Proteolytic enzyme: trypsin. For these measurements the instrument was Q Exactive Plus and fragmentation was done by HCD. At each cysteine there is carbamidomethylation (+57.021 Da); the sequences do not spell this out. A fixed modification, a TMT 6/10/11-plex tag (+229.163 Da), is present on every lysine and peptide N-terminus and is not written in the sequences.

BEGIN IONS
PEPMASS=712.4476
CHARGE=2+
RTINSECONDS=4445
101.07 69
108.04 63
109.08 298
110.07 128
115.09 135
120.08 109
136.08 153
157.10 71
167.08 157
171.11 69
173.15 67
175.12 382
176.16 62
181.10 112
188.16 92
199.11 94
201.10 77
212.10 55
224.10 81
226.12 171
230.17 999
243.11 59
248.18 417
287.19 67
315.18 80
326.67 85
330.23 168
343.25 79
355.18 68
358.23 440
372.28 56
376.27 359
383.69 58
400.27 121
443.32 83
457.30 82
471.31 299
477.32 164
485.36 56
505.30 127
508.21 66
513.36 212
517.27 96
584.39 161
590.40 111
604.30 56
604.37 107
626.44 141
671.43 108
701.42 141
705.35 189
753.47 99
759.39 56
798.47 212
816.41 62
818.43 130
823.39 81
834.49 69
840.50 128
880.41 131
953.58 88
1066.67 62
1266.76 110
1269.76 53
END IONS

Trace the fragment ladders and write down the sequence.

Precursor at m/z 712.4476 and 2+, hence neutral mass 1422.881 Da.

In the y series, reading runs from the C-terminus and begins at water plus a proton (19.018):
y1 376.27: +357.25 = K(+229.16)
y2 477.32: +101.05 = T
y3 590.40: +113.08 = L/I
y4 753.47: +163.07 = Y
y5 840.50: +87.03 = S
y6 953.58: +113.08 = L/I
y7 1066.67: +113.09 = L/I
Step from the final y ion to the whole peptide (MH+): 357.22 = Q with the terminal +229.16

Starting from a proton (1.007), the b series reads from the N-terminus:
b1 358.23: +357.22 = Q with the terminal +229.16
b2 471.31: +113.08 = L/I
b3 584.39: +113.08 = L/I
b4 671.43: +87.04 = S
b5 834.49: +163.06 = Y
How far from the last b ion to MH+ minus water? 571.39 = a stretch of undetermined residues

Record: peptide QLLSYITK, matched; mass 1422.885 Da, calculated. Telling L from I takes more than these masses.

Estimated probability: 99%
Ions assigned:
imm(Q)	101.07
imm(Y)	136.08
whole tag	230.17
a1	330.23
b1	358.23
y1	376.27
a2	443.32
b2	471.31
y2	477.32
b3	584.39
y3	590.40
b4	671.43
y4	753.47
b5	834.49
y5	840.50
y6	953.58
y7	1066.67